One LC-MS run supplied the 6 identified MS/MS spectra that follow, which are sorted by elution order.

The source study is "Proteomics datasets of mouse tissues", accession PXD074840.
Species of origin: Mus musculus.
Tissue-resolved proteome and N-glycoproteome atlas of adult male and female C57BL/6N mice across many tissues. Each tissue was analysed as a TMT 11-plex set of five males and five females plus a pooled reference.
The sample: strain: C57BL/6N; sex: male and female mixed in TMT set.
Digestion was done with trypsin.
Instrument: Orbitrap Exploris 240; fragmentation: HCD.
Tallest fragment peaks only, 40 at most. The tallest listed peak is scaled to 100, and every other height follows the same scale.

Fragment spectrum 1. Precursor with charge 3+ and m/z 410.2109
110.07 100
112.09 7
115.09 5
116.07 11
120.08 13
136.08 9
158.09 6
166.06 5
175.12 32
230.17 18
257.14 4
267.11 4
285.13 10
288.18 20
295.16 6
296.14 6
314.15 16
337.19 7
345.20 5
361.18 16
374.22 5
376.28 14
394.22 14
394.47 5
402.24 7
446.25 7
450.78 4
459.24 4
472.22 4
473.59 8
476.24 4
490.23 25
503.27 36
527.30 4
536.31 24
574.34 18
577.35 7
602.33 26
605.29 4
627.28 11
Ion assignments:
- y1 +R, 175.12
- y3 +GE, 361.18
- y4 +E, 490.23
- y5 +H, 627.28
- y5(2+), 314.15
- b1 +(+229.16)-D, 345.20
- b2 +T, 446.25
- b3 +G, 503.27
- b4 +V, 602.33
- y1-NH3, 158.09
- y4-H2O, 472.22
- a4, 574.34
- int(HE), 267.11
- imm(H), 110.07
- imm(R-NH3), 112.09
- cleaved tag, 230.17
Top candidate: (+229.16)-DTGVHEGER (confidence 90%)

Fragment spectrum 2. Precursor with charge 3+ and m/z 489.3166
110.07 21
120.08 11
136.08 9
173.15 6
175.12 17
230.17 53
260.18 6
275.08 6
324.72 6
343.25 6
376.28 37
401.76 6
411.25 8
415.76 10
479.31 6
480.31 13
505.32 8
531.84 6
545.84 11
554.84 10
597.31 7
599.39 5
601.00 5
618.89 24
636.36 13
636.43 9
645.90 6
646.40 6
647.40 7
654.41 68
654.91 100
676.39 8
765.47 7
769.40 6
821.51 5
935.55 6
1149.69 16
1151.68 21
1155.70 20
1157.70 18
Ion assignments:
- y1 +K(+229.16), 376.28
- y3 +FL, 636.43
- y4 +E, 765.47
- b4(2+), 415.76
- b6(2+) +FL, 545.84
- imm(F), 120.08
- cleaved tag, 230.17
Top candidate: (+229.16)-GGK(+229.16)EFLK(+229.16) (confidence 90%)

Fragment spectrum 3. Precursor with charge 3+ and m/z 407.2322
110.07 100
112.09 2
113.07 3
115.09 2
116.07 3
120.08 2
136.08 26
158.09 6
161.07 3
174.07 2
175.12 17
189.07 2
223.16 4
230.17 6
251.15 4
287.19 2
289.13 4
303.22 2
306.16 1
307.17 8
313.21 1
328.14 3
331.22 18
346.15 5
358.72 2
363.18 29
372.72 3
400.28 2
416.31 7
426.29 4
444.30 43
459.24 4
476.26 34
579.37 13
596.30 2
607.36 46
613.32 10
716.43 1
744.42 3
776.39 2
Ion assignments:
- y1 +R, 175.12
- y2 +M, 306.16
- y3 +G, 363.18
- y4 +L, 476.26
- y5 +H, 613.32
- y5(2+), 307.17
- y6 +Y, 776.39
- b1 +(+229.16)-T, 331.22
- b2 +L, 444.30
- b3 +Y, 607.36
- b4 +H, 744.42
- b4(2+), 372.72
- y1-NH3, 158.09
- y2-NH3, 289.13
- y3-NH3, 346.15
- y4-NH3, 459.24
- y5-NH3, 596.30
- b2-H2O, 426.29
- a1, 303.22
- a2, 416.31
- a3, 579.37
- a4, 716.43
- int(GM-CO), 161.07
- int(GM), 189.07
- int(HL-CO), 223.16
- int(HL), 251.15
- imm(H), 110.07
- imm(R-NH3), 112.09
- imm(Y), 136.08
- cleaved tag, 230.17
Top candidate: (+229.16)-TLYHLGMR (confidence 99%)

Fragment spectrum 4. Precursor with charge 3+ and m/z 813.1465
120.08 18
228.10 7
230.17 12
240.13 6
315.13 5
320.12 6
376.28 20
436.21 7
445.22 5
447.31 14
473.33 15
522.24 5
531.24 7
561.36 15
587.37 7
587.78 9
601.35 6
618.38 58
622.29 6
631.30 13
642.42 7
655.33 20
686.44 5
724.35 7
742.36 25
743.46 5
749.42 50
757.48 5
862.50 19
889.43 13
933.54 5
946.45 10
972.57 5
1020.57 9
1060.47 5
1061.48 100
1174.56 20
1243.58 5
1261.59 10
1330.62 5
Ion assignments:
- y1 +K(+229.16), 376.28
- y2 +P, 473.33
- y3 +N, 587.37
- y4 +V, 686.44
- y5 +A, 757.48
- b3 +(+229.16)-WLI, 642.42
- b4 +T, 743.46
- b6 +TQ, 972.57
- cleaved tag, 230.17
Top candidate: (+229.16)-WLITTQLDQPAAIAVNPK(+229.16) (confidence 90%)
Another precursor seems to contribute: (+229.16)-YFDSFGDLSSASAIMGNAK(+229.16), charge 3, m/z 813.75; its peaks: y2 447.31, y3 561.36, y4 618.38, b3 655.33, b4 742.36, y5 749.42, y6 862.50, b5 889.43, y7 933.54, b6 946.45, y8 1020.57, b7 1061.48, b8 1174.56, b9 1261.59

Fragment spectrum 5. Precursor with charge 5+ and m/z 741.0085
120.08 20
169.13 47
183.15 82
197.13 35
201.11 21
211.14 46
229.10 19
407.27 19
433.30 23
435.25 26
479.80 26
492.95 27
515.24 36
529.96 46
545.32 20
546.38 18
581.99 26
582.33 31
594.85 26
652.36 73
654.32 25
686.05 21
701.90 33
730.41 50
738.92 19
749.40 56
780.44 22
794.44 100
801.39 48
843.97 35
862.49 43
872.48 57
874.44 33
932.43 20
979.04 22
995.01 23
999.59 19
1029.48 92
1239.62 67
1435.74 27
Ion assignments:
- y6, 654.32
- y7 +F, 801.39
- y8 +M, 932.43
- y9 +P, 1029.48
- y9(2+), 515.24
- y11 +PL, 1239.62
- y13 +PV, 1435.74
- b4(2+), 479.80
- b5(2+) +M, 545.32
- b6(2+) +V, 594.85
- b7(2+) +D, 652.36
- b7(3+), 435.25
- b8(2+) +V, 701.90
- b9(2+) +G, 730.41
- b10(2+) +Q, 794.44
- b10(3+), 529.96
- b11(2+) +V, 843.97
- b12(2+) +G, 872.48
- b12(3+), 581.99
- b14(2+) +VN, 979.04
- b15(3+) +V, 686.05
- int(VP-CO), 169.13
- int(PI-CO), 183.15
- int(VP), 197.13
- int(PM-CO), 201.11
- int(PI), 211.14
- int(PM), 229.10
- int(VPIP), 407.27
- imm(F), 120.08
- b12(3+) M+1, 582.33
Top candidate: (+229.16)-K(+229.16)YAHMVDVGQVGVNVPIPVPLPMFSFTGSR (confidence 99%)

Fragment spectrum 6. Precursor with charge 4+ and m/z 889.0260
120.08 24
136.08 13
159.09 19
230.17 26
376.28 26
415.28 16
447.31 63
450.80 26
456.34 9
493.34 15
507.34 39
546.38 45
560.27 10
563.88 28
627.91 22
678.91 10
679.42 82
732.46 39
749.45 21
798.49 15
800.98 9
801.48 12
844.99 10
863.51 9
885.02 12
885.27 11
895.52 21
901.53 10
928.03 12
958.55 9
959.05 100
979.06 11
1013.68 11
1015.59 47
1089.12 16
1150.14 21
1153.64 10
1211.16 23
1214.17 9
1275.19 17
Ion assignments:
- y15(2+), 979.06
- y19(2+), 1150.14
- y20(2+) +Q, 1214.17
- b3(2+) +(+229.16)-K(+229.16)LE, 415.28
- b4(2+) +A, 450.80
- b5 +L, 1013.68
- b5(2+), 507.34
- b6(2+) +L, 563.88
- b7(2+) +Q, 627.91
- b10(2+) +GGE, 749.45
- b12(2+) +VE, 863.51
- b13(2+) +E, 928.03
- cleaved tag, 230.17
Top candidate: (+229.16)-K(+229.16)LEALLQGGEVEEVILQAEK(+229.16)ELSLAR (confidence 90%)
Another precursor seems to contribute: (+229.16)-LIINDAMK(+229.16)PFSLDIFEDQLYWVAK(+229.16), charge 4, m/z 890.00; its peaks: y1 376.28, y2 447.31, b2 456.34, y3 546.38, y4 732.46, b5 798.49, y5 895.52